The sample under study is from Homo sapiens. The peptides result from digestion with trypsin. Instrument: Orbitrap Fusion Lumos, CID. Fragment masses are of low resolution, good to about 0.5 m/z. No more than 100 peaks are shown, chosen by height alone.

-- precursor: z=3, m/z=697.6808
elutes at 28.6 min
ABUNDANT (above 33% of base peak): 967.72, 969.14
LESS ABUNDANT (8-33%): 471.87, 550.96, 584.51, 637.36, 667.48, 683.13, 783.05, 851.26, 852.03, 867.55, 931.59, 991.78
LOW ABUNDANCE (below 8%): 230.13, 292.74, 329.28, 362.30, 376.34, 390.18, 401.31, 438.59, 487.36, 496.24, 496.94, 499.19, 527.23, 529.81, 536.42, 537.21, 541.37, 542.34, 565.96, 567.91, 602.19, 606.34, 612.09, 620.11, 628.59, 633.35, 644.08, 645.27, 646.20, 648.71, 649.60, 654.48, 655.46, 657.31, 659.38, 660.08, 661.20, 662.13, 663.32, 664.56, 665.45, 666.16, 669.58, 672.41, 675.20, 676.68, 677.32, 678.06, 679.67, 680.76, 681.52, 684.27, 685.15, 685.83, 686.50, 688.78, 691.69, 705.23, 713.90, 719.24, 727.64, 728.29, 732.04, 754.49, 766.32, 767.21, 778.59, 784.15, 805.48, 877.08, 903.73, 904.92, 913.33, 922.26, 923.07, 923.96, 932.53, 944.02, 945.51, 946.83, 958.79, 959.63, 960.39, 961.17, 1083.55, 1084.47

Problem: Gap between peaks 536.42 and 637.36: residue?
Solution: The match is threonine (T): gap 100.94, residue mass 101.05.

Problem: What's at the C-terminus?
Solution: K, lysine.

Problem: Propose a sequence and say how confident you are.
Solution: (tmt)-C(cam)HGVTC(cam)RPQETC(cam)K(tmt)
Reliability: 0.99

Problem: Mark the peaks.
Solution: y1 at 376.34; b1 at 390.18; b2 at 527.23; y2 at 536.42; b7^2 at 550.96; b3 at 584.51; y3 at 637.36; b4 at 683.13; b4 isotope at 684.27; y11^2 at 783.05; y12^2 at 851.26; y6 at 991.78